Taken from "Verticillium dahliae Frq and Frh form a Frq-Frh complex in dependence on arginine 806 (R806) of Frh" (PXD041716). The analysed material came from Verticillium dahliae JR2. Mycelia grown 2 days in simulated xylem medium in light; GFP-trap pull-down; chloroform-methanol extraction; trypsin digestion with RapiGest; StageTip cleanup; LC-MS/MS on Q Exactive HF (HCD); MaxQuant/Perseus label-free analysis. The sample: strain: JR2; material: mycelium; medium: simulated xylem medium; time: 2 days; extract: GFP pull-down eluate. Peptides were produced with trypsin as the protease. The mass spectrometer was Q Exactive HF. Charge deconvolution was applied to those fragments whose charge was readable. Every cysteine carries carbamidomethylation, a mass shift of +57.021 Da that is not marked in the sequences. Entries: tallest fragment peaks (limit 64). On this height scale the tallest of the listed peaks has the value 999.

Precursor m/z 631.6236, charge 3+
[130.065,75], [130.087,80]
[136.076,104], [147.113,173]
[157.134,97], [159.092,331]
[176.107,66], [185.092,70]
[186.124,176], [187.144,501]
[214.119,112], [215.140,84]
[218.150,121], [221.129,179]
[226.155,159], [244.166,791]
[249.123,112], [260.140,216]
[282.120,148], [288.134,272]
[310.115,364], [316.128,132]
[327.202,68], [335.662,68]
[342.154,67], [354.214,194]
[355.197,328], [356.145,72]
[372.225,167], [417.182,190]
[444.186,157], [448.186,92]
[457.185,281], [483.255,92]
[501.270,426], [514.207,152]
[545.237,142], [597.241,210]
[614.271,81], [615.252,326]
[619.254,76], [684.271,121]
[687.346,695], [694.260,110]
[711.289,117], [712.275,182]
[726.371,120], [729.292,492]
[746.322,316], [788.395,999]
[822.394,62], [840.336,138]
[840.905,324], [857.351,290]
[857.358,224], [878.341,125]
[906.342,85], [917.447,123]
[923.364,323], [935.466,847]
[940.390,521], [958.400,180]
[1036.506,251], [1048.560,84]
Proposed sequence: N[Deamidated]GHFGTNQTFTWEQPK, almost certain, 98%
Monoisotopic mass: 1891.8489 Da
Explained intensity: 73%
Order not shown by the fragments: N1-H3
What each peak is: 130.087 -> y_1-NH3, 147.113 -> y_1, 159.092 -> imm(W), 221.129 -> internal TF-CO, 226.155 -> y_2-H2O, 244.166 -> y_2, 249.123 -> internal TF, 260.140 -> internal TW-CO, 282.120 -> a_3, 288.134 -> internal TW, 310.115 -> b_3, 316.128 -> internal WE, 335.662 -> y_5-NH3^2, 342.154 -> internal GHF, 354.214 -> y_3-H2O, 355.197 -> y_3-NH3, 356.145 -> b_7-H2O^2, 372.225 -> y_3, 444.186 -> internal WEQ, 457.185 -> b_4, 483.255 -> y_4-H2O, 501.270 -> y_4, 514.207 -> b_5, 545.237 -> internal TWEQ, 597.241 -> b_6-H2O, 615.252 -> b_6, 687.346 -> y_5, 711.289 -> b_7-H2O, 712.275 -> b_7-NH3, 729.292 -> b_7, 788.395 -> y_6, 840.336 -> b_8-NH3, 857.351 -> b_8, 917.447 -> y_7-H2O, 935.466 -> y_7, 940.390 -> b_9-H2O, 958.400 -> b_9, 1036.506 -> y_8